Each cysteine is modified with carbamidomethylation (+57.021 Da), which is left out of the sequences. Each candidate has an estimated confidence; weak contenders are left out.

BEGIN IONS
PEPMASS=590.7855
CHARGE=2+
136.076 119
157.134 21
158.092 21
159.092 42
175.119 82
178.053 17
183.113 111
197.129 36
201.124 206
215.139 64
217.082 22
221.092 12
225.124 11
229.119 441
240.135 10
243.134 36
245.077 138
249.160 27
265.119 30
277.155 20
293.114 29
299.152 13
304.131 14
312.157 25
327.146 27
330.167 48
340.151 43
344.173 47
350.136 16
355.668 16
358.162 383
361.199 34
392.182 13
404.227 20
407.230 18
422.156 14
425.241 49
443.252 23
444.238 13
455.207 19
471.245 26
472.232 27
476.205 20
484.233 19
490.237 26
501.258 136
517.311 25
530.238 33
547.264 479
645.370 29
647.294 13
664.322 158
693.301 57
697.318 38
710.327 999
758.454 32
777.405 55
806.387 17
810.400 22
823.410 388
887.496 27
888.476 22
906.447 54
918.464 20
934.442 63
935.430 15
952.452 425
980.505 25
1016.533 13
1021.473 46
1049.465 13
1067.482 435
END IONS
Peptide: LDELYGT[+27.9949]WR, probable, 90%
Calculated mass: 1179.5560 Da
Error: +0.3 ppm
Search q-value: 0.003
Source protein: Large ribosomal subunit protein uL4 (Rpl4, Q9D8E6)
Taxon: Mus musculus
Order not shown by the fragments: none
Marked peaks: imm(Y) at 136.076, y1-NH3 at 158.092, imm(W) at 159.092, y1 at 175.119, a2 at 201.124, internal-EL-CO at 215.139, internal-DE-CO at 217.082, internal-YG at 221.092, internal-EL-H2O at 225.124, b2 at 229.119, internal-EL at 243.134, internal-DE at 245.077, internal-LY-CO at 249.160, internal-LY at 277.155, a3 at 330.167, b3-H2O at 340.151, y2-NH3 at 344.173, internal-YGT[+27.9949] at 350.136, y5++ at 355.668, b3 at 358.162, y2 at 361.199, a4 at 443.252, b4 at 471.245, y3-H2O at 472.232, y3 at 490.237, y4-NH3 at 530.238, y4 at 547.264, y5-NH3 at 693.301, y5 at 710.327, y6-NH3 at 806.387, y6 at 823.410, y7-H2O at 934.442, y7-NH3 at 935.430, y7 at 952.452, y8-H2O at 1049.465, y8 at 1067.482

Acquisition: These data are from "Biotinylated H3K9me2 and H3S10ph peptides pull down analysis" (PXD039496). Biological source: Mus musculus. Recorded for this sample: strain: EGFP-SSC cell line; material: spermatogonial stem cell lysate; treatment: H3K9me2 peptide bait; time: 48 h differentiation co-culture; extract: biotin-streptavidin peptide pull-down, on-bead digest. The proteins were cleaved with trypsin. Instrument = Orbitrap Fusion Lumos. Peaks come from MaxQuant's processed lists, in which most multiply charged fragments are given as 1+.